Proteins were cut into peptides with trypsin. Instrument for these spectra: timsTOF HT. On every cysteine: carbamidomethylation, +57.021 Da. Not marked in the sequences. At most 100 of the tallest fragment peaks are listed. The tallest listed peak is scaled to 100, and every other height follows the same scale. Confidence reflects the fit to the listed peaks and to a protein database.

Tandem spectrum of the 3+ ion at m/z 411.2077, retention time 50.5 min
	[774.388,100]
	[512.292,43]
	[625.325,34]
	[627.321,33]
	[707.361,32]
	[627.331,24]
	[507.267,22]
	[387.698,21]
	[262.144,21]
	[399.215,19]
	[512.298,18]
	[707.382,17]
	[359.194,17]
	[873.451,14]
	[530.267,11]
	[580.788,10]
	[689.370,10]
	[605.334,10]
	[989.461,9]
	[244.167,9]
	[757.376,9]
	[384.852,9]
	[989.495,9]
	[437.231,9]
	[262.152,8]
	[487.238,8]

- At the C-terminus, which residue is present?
  Residue: arginine (R).

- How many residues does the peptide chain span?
  Length: 11 residues.

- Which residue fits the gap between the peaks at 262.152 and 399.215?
  Gap of 137.063 observed, consistent with residue mass 137.059 for histidine (H).

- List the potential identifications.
  ATADVFDLHSR - near certain, 99%

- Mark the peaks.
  [(262.152, "y2"), (399.215, "y3"), (512.292, "y4"), (627.321, "y5"), (774.388, "y6"), (387.698, "y6^2"), (873.451, "y7"), (437.231, "y7^2"), (530.267, "y9^2"), (580.788, "y10^2"), (757.376, "y6-NH3")]

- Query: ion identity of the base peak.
  The identity of the m/z 774.388 peak is y6: the last 6 residues (FDLHSR), charge 1+.

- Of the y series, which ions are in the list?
  y2, y3, y4, y5, y6, y7, y9 and y10.

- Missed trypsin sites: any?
  No missed sites.

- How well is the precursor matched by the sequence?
  m/z calculated: 411.2070. Resulting error: +1.6 ppm.